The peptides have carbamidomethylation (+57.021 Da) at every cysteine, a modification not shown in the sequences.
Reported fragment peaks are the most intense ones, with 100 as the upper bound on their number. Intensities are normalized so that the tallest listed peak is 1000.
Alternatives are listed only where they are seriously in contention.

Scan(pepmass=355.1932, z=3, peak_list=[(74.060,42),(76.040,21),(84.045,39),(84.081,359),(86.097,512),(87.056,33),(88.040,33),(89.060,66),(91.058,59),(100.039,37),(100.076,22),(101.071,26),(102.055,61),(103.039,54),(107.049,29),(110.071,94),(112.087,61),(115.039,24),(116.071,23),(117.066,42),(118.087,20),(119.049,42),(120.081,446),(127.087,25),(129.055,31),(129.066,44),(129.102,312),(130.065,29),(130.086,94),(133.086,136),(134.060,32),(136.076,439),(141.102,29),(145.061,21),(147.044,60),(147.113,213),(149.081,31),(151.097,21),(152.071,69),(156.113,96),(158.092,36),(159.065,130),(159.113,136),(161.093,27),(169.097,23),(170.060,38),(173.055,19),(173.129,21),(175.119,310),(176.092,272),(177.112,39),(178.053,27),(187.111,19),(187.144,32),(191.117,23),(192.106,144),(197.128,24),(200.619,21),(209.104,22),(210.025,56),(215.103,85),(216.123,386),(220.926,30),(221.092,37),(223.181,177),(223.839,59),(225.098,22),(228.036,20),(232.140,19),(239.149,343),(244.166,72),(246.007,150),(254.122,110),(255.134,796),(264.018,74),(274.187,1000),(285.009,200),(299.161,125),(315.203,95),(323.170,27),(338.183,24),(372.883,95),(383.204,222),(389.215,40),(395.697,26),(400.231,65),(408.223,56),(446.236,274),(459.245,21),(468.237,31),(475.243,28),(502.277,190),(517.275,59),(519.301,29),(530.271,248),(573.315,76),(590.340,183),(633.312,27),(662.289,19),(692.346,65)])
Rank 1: KRDFAGDVR, 99%
Modifications: none
Theoretical neutral mass: 1062.5570 Da
Precursor error: +0.7 ppm
Matched intensity: 31%
Bonds covered: 7 of 8
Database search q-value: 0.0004
Protein: Endoplasmic reticulum vesicle protein 25 (ERV25, P54837)
Neutral mass: 1062.558 Da
Ion assignments:
274.19 y2
120.08 immonium F
84.08 immonium K-NH3
175.12 y1
446.24 y4
530.27 b4-NH3
383.20 b3-NH3
192.11 b3-NH3++
400.23 b3
112.09 immonium R-NH3
517.28 y5
389.22 y3
158.09 y1-NH3
88.04 immonium D
468.24 y8++
395.70 b7++
338.18 b6++
200.62 b3++

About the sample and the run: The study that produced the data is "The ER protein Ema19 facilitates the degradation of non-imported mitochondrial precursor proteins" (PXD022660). Species listed for the study: Chlamydomonas reinhardtii and Saccharomyces cerevisiae. Sample conditions: material: cell lysate; medium: full medium with 2% glucose; extract: GFP-Trap co-immunoprecipitation, on-bead tryptic digest. Cleavage enzyme: trypsin. The data come from Q Exactive HF. Peaks come from MaxQuant's processed lists, in which most multiply charged fragments are given as 1+.